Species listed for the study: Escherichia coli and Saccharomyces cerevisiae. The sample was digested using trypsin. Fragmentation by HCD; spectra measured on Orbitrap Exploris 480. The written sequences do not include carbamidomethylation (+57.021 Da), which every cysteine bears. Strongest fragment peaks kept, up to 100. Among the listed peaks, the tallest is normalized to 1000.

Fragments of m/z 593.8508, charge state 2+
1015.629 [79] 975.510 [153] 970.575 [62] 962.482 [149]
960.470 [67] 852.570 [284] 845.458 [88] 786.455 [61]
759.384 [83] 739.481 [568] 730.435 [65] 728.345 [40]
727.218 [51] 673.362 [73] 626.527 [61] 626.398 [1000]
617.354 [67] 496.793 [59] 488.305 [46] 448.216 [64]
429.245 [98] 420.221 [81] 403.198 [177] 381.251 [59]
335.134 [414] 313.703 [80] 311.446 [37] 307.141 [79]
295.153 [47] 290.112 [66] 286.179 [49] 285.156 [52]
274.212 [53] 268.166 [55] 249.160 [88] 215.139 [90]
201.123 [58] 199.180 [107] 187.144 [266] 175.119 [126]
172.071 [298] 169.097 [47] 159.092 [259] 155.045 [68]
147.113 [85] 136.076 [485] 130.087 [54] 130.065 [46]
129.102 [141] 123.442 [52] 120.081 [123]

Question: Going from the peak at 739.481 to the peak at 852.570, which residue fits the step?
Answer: The gap amounts to 113.089; the matching residue is leucine or isoleucine (L/I) at residue mass 113.084.

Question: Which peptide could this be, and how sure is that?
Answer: GNYILPAVIAR 99%

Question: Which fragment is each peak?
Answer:
y6 626.398
y7 739.481
Y immonium 136.076
b3 335.134
b2 172.071
y8 852.570
y1 175.119
a4 420.221
y6^2 313.703
a3 307.141
y9 1015.629
b2-NH3 155.045
b4 448.216
LPAV internal 381.251
PAV internal 268.166
PA internal 169.097